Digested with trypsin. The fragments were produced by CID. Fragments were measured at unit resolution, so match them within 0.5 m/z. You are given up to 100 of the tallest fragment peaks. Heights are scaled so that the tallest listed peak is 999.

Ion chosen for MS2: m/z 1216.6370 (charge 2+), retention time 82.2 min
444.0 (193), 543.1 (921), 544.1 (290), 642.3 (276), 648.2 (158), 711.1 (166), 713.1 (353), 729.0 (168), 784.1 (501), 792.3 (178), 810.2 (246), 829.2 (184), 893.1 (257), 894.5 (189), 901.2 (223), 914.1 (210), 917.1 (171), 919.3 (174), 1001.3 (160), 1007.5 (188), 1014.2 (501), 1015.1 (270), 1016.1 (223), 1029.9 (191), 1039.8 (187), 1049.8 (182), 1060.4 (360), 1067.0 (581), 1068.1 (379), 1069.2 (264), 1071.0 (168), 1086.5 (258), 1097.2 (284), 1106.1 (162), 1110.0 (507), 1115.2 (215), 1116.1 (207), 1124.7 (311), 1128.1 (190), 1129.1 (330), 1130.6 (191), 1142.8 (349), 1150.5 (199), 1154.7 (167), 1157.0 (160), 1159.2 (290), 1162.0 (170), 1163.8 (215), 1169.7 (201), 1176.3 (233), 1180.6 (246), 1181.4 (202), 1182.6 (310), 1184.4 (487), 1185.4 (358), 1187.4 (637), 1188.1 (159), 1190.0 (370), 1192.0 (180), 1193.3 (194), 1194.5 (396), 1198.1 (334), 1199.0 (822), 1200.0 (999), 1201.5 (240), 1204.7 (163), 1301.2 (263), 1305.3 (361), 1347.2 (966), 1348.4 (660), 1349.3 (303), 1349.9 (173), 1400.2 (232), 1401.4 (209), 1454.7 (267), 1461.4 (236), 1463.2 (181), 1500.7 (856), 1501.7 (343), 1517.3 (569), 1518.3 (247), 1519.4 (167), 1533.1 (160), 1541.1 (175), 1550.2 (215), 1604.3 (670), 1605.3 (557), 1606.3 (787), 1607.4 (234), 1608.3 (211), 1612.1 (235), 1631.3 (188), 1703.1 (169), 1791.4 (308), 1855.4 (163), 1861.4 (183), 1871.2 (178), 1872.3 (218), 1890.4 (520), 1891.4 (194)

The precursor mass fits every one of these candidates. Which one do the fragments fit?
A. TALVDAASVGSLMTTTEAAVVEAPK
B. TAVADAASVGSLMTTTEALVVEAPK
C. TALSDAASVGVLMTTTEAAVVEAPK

A, which is TALVDAASVGSLMTTTEAAVVEAPK. Matched b and y fragment ions: 14 for A, 7 for B and 11 for C.

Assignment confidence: 99%
Peak labels:
444.0  y(4)
543.1  y(5)
544.1  y(5) iso1
642.3  y(6) or b(7)
711.1  b(8)-H2O
713.1  y(7)
729.0  b(8)
784.1  y(8)
810.2  b(9)-H2O
1014.2  y(10)
1015.1  y(10) iso1
1115.2  y(11)
1130.6  y(23)++
1347.2  y(13)
1348.4  y(13) iso1
1604.3  y(16)
1605.3  y(16) iso1